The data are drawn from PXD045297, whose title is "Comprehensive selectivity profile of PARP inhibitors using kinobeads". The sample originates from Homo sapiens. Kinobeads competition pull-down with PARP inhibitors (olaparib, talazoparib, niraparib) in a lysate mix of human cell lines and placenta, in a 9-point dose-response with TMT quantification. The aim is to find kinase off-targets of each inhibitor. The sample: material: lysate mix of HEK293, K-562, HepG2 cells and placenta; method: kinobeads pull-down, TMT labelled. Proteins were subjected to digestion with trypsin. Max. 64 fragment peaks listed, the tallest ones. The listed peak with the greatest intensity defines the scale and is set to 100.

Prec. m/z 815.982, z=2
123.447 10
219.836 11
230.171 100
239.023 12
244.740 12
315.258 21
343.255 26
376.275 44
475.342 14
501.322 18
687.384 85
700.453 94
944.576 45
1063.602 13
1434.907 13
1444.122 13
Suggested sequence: [+229.1629]-LASADPFPQVK[+229.1629] 99%
Calculated mass: 1629.9496 Da; Matched intensity: 84%; Backbone bonds with an ion: 6 of 10; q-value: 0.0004; Precursor neutral mass: 1629.949 Da; Order not fixed by the main ion series: A2-S3, A4-D5, P6-F7, P8-Q9
Peak annotations: y1 +K[+229.1629] 376.275; y2 +V 475.342; y4 +PQ 700.453; y6 +PF 944.576; b1 +[+229.1629]-L 343.255; b3 +AS 501.322; b5 +AD 687.384; a1 315.258; tag ion 230.171